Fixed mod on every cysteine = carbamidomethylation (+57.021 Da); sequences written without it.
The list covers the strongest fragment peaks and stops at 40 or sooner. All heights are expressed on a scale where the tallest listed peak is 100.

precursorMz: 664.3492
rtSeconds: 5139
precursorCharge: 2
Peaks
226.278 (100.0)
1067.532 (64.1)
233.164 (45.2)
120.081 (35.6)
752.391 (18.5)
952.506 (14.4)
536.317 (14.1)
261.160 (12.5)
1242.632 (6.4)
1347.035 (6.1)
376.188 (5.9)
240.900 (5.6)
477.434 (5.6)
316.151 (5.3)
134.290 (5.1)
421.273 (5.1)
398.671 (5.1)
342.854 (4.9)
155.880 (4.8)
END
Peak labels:
y4	536.317
y6	752.391
y8	952.506
y9	1067.532
b2	261.160
b3	376.188
a2	233.164
IDS internal	316.151
imm. F	120.081
First choice: FIDSLTN(deam)VYVR [fairly confident, 85%] / anything else [doubtful, 15%]
Mods: deamidation on N7; Chemical formula: C61H94N14O19; Monoisotopic mass: 1326.6820 Da; Precursor error: +1.4 ppm; Intensity explained: 59%; Bond coverage: 4 of 10; Protein: isoleucine--tRNA ligase (CHLRE_16g651750v5, A8J9F3); Organism: Chlamydomonas reinhardtii; Measured neutral mass: 1326.684 Da

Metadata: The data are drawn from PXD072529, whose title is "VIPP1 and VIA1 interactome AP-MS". Organisms in this study: Synechocystis sp. PCC 6803 and Chlamydomonas reinhardtii. Sample details: extract: co-immunoprecipitation eluate, in-gel trypsin digest. Digestion protease: trypsin. Dissociation method: HCD.